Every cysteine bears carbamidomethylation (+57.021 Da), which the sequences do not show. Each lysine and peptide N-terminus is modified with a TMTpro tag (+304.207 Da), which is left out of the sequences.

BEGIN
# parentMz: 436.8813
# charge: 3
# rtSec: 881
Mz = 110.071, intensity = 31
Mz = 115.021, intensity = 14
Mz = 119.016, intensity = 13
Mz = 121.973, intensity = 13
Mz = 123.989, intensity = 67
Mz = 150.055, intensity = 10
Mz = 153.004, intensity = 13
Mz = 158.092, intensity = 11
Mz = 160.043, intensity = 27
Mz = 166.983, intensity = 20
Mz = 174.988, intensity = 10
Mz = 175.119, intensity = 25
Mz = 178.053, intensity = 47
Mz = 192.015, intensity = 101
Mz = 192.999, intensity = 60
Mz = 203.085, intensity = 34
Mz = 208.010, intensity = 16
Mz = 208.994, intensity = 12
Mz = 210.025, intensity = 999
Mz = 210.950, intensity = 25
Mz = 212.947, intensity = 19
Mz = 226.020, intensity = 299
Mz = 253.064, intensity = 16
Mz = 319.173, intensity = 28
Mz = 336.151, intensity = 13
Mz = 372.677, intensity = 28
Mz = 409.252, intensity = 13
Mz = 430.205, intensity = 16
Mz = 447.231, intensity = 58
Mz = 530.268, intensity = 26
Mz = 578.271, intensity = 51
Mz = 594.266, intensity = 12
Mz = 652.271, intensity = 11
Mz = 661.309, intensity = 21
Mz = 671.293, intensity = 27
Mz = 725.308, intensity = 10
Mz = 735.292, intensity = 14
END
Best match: SHQSCETR
P(correct): 90%
Modifications: only the fixed ones
Monoisotopic mass: 1307.6213 Da
Backbone bonds with an ion: 2 of 7
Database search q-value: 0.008
Protein match: Adrenocortical dysplasia protein (Acd, Q5EE38)
Position in protein: 325-332
Peaks accounted for: y1 (175.119), y5 (652.271), y1-NH3 (158.092), immonium H (110.071)

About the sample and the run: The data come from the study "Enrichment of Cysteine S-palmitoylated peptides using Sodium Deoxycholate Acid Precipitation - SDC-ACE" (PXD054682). The study's record names Acyrthosiphon pisum and Mus musculus. Experimental condition: material: tissue membrane protein fraction (pooled TMT mix of six tissues); tmt channels: kidney, heart, brain, liver, brown adipose tissue, white adipose tissue (2 replicates each), tissue mixture; extract: SDC-ACE enriched de-palmitoylated peptides; method: TMTpro labelling, high pH RP fractionation, Orbitrap Exploris 480, HCD; fraction: high pH fraction 04. Digest: trypsin. The technique used to fragment the peptides was HCD.